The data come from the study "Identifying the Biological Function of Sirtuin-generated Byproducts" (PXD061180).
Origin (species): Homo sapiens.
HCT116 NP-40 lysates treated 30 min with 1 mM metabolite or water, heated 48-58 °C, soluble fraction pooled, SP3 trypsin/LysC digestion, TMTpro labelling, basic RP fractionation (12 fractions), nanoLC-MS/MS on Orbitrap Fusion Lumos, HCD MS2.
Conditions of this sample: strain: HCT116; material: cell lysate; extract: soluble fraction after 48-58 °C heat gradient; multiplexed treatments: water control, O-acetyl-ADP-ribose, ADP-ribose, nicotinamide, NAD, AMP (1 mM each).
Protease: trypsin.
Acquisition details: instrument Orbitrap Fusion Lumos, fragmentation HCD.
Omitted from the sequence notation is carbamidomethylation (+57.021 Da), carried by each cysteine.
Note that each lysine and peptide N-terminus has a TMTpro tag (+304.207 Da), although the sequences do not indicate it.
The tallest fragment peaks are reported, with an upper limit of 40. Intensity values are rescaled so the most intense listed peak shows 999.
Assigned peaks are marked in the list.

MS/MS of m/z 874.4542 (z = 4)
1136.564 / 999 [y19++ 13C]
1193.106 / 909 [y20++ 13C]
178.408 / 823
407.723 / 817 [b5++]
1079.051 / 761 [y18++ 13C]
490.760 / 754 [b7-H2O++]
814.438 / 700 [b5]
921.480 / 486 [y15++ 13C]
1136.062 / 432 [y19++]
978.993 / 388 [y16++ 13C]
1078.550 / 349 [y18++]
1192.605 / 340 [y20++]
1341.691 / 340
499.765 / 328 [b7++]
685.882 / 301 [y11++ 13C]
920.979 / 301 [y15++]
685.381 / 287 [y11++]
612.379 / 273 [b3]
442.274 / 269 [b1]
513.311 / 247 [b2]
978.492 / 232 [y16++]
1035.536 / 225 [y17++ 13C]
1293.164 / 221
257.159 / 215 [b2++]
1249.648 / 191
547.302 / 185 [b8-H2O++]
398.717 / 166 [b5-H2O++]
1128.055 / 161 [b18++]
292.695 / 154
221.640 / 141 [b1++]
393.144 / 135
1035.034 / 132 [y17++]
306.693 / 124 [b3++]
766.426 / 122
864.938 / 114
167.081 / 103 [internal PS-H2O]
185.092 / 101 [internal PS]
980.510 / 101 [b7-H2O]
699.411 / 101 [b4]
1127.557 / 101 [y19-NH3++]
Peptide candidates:
1. HAVSDPSILDSLDLNEDEREVLINNINR (prob. 0.99)
Modified residues: only the fixed ones
Elemental formula: C142[13C]7H245N41[15N]2O53
Mass error: -2.8 ppm
Matched intensity: 84%
Backbone bonds with an ion: 14 of 27
From protein: Eukaryotic translation initiation factor 2 subunit 1 (EIF2S1, P05198)
Position in protein: 155-182
Organism: Homo sapiens
Neutral mass: 3493.788 Da
Order not shown by the fragments: P6-S7, L14-D17, R19-R28